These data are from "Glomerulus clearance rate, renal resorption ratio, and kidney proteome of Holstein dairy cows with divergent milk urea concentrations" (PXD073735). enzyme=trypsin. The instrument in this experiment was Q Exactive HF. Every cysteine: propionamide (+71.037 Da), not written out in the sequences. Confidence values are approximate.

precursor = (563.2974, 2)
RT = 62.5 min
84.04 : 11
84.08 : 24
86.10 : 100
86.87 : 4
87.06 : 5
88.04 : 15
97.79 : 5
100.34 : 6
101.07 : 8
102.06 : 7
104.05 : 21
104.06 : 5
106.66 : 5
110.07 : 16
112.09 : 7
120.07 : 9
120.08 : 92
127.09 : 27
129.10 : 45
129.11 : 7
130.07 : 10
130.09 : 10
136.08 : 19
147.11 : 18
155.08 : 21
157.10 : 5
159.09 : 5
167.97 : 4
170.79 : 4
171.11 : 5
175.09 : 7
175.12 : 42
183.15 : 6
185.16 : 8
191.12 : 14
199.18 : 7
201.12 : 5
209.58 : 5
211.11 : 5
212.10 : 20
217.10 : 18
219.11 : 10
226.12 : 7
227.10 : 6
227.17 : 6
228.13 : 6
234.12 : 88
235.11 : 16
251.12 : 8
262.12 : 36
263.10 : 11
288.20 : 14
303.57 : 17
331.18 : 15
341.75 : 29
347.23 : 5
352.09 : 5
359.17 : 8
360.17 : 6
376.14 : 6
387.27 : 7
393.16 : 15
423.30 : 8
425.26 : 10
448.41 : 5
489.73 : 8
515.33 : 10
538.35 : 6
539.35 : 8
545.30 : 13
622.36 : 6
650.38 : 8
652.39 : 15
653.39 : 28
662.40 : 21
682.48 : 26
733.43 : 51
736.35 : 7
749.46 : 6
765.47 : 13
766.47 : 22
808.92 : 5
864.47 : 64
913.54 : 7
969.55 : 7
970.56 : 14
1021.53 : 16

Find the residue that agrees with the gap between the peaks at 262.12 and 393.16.
Here the gap is 131.04, a match for methionine (M) with its residue mass of 131.04.

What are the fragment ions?
175.12 [y1+], 288.20 [y2+], 387.27 [y3+], 515.33 [y4+], 662.40 [y5+], 733.43 [y6+], 864.47 [y7+], 262.12 [b2+], 393.16 [b3+], 376.14 [b3-NH3+], 87.06 [a1+], 234.12 [a2+], 191.12 [internal AF-CO], 219.11 [internal AF], 228.13 [internal QV], 84.04 [imm(Q-NH3)], 86.10 [imm(L/I)], 101.07 [imm(Q)], 104.05 [imm(M)], 112.09 [imm(R-NH3)], 120.08 [imm(F)], 129.11 [imm(R)]

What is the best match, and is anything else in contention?
NFMAFQVLR
Est. probability: 99%

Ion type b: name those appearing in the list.
b2 and b3.

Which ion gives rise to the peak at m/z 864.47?
m/z 864.47, ion y7+, the last 7 residues (MAFQVLR), charge 1+.